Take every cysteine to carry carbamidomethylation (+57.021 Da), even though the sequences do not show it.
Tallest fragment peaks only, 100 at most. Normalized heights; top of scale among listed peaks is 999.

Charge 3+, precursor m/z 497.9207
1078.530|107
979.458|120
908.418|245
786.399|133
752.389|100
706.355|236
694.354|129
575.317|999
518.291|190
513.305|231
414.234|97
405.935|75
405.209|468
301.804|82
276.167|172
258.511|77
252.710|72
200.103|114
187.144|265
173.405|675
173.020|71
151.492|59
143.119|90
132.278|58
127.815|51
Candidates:
1. TIAQVASDMGIETR - 99%
Formula: C61H106N18O23S | Monoisotopic mass: 1490.7399 Da | Intensity explained: 69% | Bond coverage: 8 of 13 | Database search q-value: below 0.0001 | Source protein: Branched-chain-amino-acid aminotransferase (ilvE2, A0A0D8FYL4) | Protein positions: 224-237 | Protein's organism: Ferrimicrobium acidiphilum | Order not shown by the fragments: T1-Q4, S7-D8, T13-R14
Fragment matches: a2 at 187.144, internal AQ at 200.103, y2 at 276.167, y3 at 405.209, b4 at 414.234, b5 at 513.305, y4 at 518.291, y5 at 575.317, y6 at 706.355, b8 at 786.399, y8 at 908.418, y9 at 979.458, y10 at 1078.530

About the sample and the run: The specimen is from Ferrimicrobium acidiphilum DSM 19497. Recorded for this sample: strain: DSM 19497; material: cells. The peptides result from digestion with trypsin. MS/MS on Orbitrap Fusion, fragmentation by HCD.